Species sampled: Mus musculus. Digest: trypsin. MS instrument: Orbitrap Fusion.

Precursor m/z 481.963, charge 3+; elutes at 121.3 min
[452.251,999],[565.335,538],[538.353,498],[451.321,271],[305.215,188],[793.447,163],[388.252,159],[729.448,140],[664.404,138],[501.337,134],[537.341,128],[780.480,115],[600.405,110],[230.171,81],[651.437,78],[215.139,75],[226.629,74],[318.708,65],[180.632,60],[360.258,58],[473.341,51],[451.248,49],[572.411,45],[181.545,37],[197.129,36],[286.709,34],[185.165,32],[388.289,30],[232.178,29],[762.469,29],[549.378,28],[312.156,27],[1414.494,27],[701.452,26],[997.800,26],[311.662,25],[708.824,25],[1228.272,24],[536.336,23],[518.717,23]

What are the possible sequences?
- [TMTpro]-M[Oxidation]LVELSK[TMTpro] | 0.99

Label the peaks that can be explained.
305.215 cleaved tag | 451.321 y1 | 452.251 b1 | 501.337 b2-CH4SO | 537.341 a2 | 538.353 y2 | 565.335 b2 | 600.405 b3-CH4SO | 651.437 y3 | 664.404 b3 | 729.448 b4-CH4SO | 762.469 y4-H2O | 780.480 y4 | 793.447 b4

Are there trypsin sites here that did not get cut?
The peptide contains none.

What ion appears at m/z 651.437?
Identity of m/z 651.437: y3 - the last 3 residues (LSK), charge 1+.

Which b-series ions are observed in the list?
b1, b2, b3 and b4.